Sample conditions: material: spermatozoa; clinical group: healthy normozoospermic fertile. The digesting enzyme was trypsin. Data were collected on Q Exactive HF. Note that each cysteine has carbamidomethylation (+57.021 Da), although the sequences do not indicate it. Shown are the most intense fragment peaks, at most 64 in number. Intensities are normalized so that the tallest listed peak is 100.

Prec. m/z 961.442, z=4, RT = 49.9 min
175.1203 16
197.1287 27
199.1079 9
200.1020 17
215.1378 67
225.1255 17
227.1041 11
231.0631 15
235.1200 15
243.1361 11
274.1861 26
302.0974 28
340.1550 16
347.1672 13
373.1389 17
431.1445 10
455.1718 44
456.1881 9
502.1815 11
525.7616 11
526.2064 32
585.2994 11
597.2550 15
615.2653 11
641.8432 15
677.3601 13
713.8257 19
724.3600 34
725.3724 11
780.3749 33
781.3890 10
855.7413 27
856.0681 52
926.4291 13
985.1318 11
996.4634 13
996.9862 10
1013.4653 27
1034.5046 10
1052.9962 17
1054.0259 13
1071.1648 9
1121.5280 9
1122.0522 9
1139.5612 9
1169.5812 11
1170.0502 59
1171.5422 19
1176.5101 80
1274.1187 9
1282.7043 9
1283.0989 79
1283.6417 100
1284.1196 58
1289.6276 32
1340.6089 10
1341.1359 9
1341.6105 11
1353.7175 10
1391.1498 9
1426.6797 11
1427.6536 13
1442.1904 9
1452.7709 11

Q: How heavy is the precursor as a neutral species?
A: 3841.739 Da, obtained as 4 × (m/z − 1.00728).

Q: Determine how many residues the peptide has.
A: Residue count: 34.

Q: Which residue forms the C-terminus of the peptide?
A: Arginine, written R.

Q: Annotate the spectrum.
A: 175.12 = y1 | 199.11 = internal PE-CO | 200.10 = internal AQ | 215.14 = a2 | 225.13 = b2-H2O | 227.10 = internal PE | 231.06 = internal DD | 235.12 = internal PH | 243.14 = b2 | 274.19 = y2 | 302.10 = internal DDA | 340.16 = b3-H2O | 373.14 = internal DDAA | 455.17 = b4-H2O | 526.21 = b5-H2O | 597.26 = b6-H2O | 615.27 = b6 | 713.83 = y12 2+ | 724.36 = y6 | 780.37 = y20 3+ | 855.74 = y22 3+ | 856.07 = y22 3+ isotope | 926.43 = y8 | 985.13 = y26 3+ | 996.46 = y17 2+ | 1013.47 = y9 | 1053.00 = y18 2+ | 1121.53 = y19 2+ | 1170.05 = y20 2+ | 1176.51 = y10 | 1274.12 = y22-H2O 2+ | 1283.10 = y22 2+ | 1340.61 = y23 2+ | 1391.15 = y24 2+ | 1426.68 = y12

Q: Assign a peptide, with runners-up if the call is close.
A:
1. EIDDAAQFATTDPEPHLEELGHHIYSSDSSFEVR (prob. 99%)

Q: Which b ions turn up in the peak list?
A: b2 and b6.

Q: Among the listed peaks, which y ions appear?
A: y1, y2, y6, y8, y9, y10, y12, y17, y18, y19, y20, y22, y23, y24 and y26.

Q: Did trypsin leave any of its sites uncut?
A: None present.